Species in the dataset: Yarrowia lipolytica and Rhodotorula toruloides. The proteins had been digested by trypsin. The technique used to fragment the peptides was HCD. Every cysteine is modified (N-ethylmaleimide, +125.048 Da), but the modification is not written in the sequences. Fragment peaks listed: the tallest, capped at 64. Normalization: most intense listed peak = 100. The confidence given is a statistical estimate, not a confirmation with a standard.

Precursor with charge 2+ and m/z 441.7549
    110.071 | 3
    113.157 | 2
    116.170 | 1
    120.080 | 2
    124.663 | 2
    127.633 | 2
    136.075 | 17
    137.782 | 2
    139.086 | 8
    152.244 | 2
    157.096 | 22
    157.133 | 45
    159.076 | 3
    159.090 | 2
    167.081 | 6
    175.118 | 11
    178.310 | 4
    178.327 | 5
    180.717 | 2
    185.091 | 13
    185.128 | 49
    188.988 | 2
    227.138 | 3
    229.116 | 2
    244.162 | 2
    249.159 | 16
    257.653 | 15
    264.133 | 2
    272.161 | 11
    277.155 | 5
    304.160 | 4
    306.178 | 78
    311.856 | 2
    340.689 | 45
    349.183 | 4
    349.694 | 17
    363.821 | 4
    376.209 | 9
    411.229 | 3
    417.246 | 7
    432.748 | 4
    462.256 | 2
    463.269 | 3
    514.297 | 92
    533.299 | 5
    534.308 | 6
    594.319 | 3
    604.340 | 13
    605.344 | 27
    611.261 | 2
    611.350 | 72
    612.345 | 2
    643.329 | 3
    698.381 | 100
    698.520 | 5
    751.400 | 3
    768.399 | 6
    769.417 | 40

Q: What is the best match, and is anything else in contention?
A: LASPPIER, probability 99%

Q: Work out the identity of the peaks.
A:
ion	m/z
y6	698.381
y4	514.297
y5^2+	306.178
y5	611.350
b2	185.128
y6-H2O^2+	340.689
a2	157.133
y7	769.417
int(SP-CO)	157.096
y6^2+	349.694
y4^2+	257.653
int(SP)	185.091
y1	175.118
b3	272.161
y7-H2O^2+	376.209
y3	417.246
int(SP-H2O)	167.081
prec-H2O^2+	432.748
y2	304.160
y5-NH3	594.319
int(AS)	159.076
a3	244.162

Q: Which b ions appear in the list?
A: b2 and b3.

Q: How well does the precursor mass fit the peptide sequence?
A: Error -2.1 ppm vs. calculated m/z 441.7558.